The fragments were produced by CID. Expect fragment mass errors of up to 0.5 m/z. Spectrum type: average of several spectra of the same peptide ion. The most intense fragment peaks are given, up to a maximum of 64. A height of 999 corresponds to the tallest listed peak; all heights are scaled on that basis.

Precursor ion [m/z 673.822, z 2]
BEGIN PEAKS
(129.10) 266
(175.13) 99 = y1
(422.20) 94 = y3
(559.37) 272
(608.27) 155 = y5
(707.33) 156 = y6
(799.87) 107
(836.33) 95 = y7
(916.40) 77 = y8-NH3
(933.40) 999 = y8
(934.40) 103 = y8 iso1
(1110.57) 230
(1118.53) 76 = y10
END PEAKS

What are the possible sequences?
1) DLGKPEVGEC(+57.02)SR (very high, 99%)